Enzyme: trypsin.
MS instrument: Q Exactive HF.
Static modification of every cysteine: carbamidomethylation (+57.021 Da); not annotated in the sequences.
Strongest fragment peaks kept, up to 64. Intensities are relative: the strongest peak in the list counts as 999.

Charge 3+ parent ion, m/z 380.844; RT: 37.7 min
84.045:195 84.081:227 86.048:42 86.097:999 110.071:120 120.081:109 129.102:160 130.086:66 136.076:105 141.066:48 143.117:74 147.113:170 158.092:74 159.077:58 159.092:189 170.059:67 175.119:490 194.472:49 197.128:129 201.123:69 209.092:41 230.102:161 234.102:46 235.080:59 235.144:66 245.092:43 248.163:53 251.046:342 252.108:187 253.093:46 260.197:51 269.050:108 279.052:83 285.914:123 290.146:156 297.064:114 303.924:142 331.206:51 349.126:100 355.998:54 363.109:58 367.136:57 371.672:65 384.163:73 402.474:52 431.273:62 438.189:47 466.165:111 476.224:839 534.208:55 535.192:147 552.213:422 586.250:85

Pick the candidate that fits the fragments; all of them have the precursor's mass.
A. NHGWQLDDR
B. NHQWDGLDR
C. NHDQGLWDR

Candidate C: NHDQGLWDR. b and y ions matched in the spectrum: 3 for A, 3 for B and 6 for C.

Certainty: 0.99
Fragment annotation: [(86.097, "immonium L/I"), (476.224, "y3"), (175.119, "y1"), (552.213, "b5"), (84.045, "immonium Q-NH3"), (159.092, "immonium W"), (252.108, "b2"), (230.102, "y3-NH3²⁺"), (290.146, "y2"), (535.192, "b5-NH3"), (110.071, "immonium H"), (349.126, "b3-H2O"), (158.092, "y1-NH3"), (235.080, "b2-NH3"), (367.136, "b3"), (534.208, "b5-H2O"), (253.093, "int(HD)")]